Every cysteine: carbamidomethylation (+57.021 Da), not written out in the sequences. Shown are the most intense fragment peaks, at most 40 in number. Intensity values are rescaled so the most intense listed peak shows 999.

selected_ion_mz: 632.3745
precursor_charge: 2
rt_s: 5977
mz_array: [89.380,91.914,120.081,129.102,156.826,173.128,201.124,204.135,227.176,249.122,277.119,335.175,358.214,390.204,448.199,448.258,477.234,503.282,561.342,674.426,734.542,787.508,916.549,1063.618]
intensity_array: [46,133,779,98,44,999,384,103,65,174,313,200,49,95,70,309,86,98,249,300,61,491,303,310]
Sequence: SLFEILILMGK
ID confidence: 99%
Source protein: 52 kDa repressor of the inhibitor of the protein kinase (THAP12, O43422)
Organism: Homo sapiens
Precursor neutral mass: 1262.734 Da
Explained peaks: y2+ at 204.135, y3+ at 335.175, y4+ at 448.258, y5+ at 561.342, y6+ at 674.426, y7+ at 787.508, y8+ at 916.549, y9+ at 1063.618, b2+ at 201.124, b4+ at 477.234, y1-H2O+ at 129.102, a2+ at 173.128, internal IL at 227.176, internal FE-CO at 249.122, internal FE at 277.119, internal ILM at 358.214, internal LFE at 390.204, internal LFEI at 503.282, imm(F) at 120.081

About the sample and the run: The specimen is from Homo sapiens. Sample conditions: strain: U2OS; treatment: hydroxyurea; time: 2 h; extract: His10-SUMO-2 conjugate purification (denaturing). Protein digestion was performed with trypsin. Peptide fragmentation: HCD.